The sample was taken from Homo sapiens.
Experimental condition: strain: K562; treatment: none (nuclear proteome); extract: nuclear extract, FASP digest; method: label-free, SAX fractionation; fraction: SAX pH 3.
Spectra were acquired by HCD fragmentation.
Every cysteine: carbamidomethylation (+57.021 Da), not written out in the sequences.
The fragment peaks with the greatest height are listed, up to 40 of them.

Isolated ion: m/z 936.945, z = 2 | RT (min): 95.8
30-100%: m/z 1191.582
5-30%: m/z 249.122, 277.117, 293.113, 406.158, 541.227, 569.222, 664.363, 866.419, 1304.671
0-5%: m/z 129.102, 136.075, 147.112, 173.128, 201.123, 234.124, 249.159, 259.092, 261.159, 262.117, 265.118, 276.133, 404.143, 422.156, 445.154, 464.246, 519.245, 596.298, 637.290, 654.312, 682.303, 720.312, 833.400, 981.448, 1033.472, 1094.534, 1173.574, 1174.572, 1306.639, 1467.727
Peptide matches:
* FEEYIPLDSDTVSTTR	99%
PTMs: none | Chemical formula: C82H125N19O31 | Theoretical neutral mass: 1871.8789 Da | Source protein: DNA mismatch repair protein Msh6 (MSH6, P52701) | Protein positions: 706-721 | Organism: Homo sapiens | Precursor neutral mass: 1871.875 Da | Residues whose order the peaks leave open: F1-E2, S9-D10, T11-V12, S13-R16
Peak assignments: 464.246 y4, 664.363 y6, 866.419 y8, 981.448 y9, 1094.534 y10, 1191.582 y11, 596.298 y11²⁺, 1304.671 y12, 1467.727 y13, 277.117 b2, 406.158 b3, 569.222 b4, 682.303 b5, 1173.574 y11-H2O, 1174.572 y11-NH3, 249.122 a2, 541.227 a4, 654.312 a5, 173.128 int. TV-CO, 201.123 int. TV, 259.092 int. EE, 265.118 int. EY-CO, 293.113 int. EY, 404.143 int. EEY-H2O, 422.156 int. EEY, 136.075 Imm-Y